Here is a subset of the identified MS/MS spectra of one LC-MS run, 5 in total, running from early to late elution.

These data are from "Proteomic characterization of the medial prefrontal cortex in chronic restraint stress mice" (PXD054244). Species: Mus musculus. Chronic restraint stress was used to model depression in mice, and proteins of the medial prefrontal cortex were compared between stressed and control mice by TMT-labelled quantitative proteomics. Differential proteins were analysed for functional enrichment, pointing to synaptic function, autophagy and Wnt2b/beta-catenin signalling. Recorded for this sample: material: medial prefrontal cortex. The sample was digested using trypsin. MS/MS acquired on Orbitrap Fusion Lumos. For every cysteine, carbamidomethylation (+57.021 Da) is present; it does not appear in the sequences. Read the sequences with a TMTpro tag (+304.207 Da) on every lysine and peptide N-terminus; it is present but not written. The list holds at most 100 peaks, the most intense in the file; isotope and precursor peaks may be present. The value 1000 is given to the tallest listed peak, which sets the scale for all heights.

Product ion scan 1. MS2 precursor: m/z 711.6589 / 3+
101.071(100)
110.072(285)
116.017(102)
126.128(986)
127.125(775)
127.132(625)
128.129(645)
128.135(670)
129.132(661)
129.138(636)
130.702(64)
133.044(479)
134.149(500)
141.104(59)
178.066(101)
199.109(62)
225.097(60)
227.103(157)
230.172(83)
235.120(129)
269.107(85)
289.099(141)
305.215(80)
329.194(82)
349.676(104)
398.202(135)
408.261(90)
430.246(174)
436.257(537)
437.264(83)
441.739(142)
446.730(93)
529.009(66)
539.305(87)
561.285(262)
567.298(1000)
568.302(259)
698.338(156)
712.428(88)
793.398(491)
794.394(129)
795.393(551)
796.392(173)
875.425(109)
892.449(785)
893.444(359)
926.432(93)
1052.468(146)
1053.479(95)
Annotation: y3 +GPR (329.194); y4 +T (430.246); y5 +M (561.285); y6 +H (698.338); y6^2 (349.676); y7 +P (795.393); y7^2 (398.202); y8 +P (892.449); y8^2 (446.730); b1 +M (436.257); b2 +M (567.298); b4 +PE (793.398); y8-NH3 (875.425); a1 (408.261); a2 (539.305); internal PE-CO (199.109); internal PE (227.103); internal PH (235.120); internal HM (269.107); internal CQ (289.099); Q immonium (101.071); H immonium (110.072); C(cam) immonium (133.044); intact tag (305.215); reporter (126.128); reporter (127.125); reporter (127.132); reporter (128.129); reporter (128.135); reporter (129.132); reporter (129.138); reporter (134.149); b1 M+1 (437.264); b2 M+1 (568.302); y7 M+1 (796.392); y8 M+1 (893.444)
Proposed peptide: MMPECQCPPHMTGPR
Certainty: 99%
Chemical formula: C81[13C]7H142N24[15N]2O25S5
Calculated mass: 2131.9419 Da
Organism: Mus musculus

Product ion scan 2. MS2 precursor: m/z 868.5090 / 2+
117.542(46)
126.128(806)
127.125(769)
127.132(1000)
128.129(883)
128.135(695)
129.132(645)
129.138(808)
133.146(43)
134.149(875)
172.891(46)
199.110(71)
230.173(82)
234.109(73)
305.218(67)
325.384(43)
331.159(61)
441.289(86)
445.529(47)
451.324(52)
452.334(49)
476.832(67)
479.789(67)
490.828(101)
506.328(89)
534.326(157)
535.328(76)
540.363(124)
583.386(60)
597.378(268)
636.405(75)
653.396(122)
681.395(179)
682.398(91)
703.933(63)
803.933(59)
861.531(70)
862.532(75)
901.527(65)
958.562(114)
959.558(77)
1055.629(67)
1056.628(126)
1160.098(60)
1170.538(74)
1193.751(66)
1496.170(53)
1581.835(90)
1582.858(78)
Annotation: y1 +K (451.324); y3 +GQ (636.405); y6 +PPQ (958.562); y6^2 (479.789); y7 +P (1055.629); b3 +TGA (534.326); b4 +F (681.395); a3 (506.328); a4 (653.396); intact tag (305.218); reporter (126.128); reporter (127.125); reporter (127.132); reporter (128.129); reporter (128.135); reporter (129.132); reporter (129.138); reporter (133.146); reporter (134.149); b3 M+1 (535.328); b4 M+1 (682.398); y6 M+1 (959.558)
Proposed peptide: TGAFPPPQGQK
Certainty: 99%
Chemical formula: C67[13C]14H128N16[15N]4O21
Calculated mass: 1734.9914 Da
Organism: Mus musculus

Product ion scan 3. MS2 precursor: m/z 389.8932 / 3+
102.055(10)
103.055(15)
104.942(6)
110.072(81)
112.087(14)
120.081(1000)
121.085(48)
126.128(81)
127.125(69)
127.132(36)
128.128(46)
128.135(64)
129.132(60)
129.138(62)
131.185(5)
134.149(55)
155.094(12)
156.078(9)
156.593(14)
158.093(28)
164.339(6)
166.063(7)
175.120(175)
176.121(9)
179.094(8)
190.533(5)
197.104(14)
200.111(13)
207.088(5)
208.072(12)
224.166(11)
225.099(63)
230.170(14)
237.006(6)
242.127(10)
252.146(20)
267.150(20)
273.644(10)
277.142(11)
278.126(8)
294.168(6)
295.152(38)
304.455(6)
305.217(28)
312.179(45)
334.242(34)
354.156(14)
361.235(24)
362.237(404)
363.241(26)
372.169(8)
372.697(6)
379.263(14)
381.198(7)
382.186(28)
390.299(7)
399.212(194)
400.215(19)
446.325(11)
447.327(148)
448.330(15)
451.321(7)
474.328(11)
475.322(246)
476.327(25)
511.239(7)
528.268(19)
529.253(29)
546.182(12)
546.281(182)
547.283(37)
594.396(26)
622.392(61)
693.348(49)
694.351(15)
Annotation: y1 +R (175.120); y2 +H (312.179); y2^2 (156.593); y3 +S (399.212); y3^2 (200.111); y4 +F (546.281); y4^2 (273.644); y5 +F (693.348); b1 +G (362.237); b2 +I (475.322); b3 +F (622.392); y1-NH3 (158.093); y2-H2O (294.168); y2-NH3 (295.152); y3-H2O (381.198); y3-NH3 (382.186); y4-H2O (528.268); y4-NH3 (529.253); a1 (334.242); a2 (447.327); a3 (594.396); internal SH-CO (197.104); internal SH-H2O (207.088); internal SH (225.099); internal FSH-H2O (354.156); internal FSH (372.169); H immonium (110.072); R-NH3 immonium (112.087); F immonium (120.081); intact tag (305.217); reporter (126.128); reporter (127.125); reporter (127.132); reporter (128.128); reporter (128.135); reporter (129.132); reporter (129.138); reporter (134.149); F immonium M+1 (121.085); y1 M+1 (176.121); b1 M+1 (363.241); y3 M+1 (400.215); a2 M+1 (448.330); b2 M+1 (476.327); y4 M+1 (547.283); y5 M+1 (694.351)
Proposed peptide: GIFFSHR
Certainty: 99%
Chemical formula: C49[13C]7H83N13[15N]2O12
Calculated mass: 1166.6521 Da
Organism: Mus musculus

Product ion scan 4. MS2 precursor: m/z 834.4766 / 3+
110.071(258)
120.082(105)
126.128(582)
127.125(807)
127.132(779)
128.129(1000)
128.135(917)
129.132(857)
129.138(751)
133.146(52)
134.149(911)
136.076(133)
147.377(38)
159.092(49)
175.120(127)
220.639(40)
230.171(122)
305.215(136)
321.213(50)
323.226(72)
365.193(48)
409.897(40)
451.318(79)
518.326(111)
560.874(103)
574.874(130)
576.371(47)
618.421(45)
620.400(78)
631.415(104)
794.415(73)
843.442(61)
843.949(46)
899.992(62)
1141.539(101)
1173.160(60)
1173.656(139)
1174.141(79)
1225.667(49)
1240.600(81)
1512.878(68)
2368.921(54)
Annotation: y1 +R (175.120); y7 (794.415); y10 +SME (1141.539); y11 +V (1240.600); b5^2 (518.326); b6^2 +L (574.874); b7^2 +L (631.415); Y immonium (136.076); intact tag (305.215); reporter (126.128); reporter (127.125); reporter (127.132); reporter (128.129); reporter (128.135); reporter (129.132); reporter (129.138); reporter (133.146); reporter (134.149)
Proposed peptide: KGPGSLLVSMEQLASYGR
Certainty: 90%
Chemical formula: C98[13C]14H187N25[15N]4O32S
Calculated mass: 2500.3969 Da
Organism: Mus musculus

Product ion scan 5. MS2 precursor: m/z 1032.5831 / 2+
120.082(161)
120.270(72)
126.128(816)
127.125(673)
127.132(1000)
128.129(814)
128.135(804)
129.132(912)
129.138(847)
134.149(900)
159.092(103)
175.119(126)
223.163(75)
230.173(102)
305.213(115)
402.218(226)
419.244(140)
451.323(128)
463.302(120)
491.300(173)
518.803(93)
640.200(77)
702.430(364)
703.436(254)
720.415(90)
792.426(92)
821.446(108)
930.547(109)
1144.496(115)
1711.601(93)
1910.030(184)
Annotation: y1 +R (175.119); y3 +PF (419.244); y6 +LAV (702.430); y8 +LD (930.547); b1 +W (491.300); b3 +TQ (720.415); b4 +T (821.446); y3-NH3 (402.218); a1 (463.302); F immonium (120.082); W immonium (159.092); intact tag (305.213); reporter (126.128); reporter (127.125); reporter (127.132); reporter (128.129); reporter (128.135); reporter (129.132); reporter (129.138); reporter (134.149); y6 M+1 (703.436)
Proposed peptide: WTQTLAELDLAVPFR
Certainty: 90%
Chemical formula: C90[13C]7H151N21[15N]2O26
Calculated mass: 2063.1376 Da
Organism: Mus musculus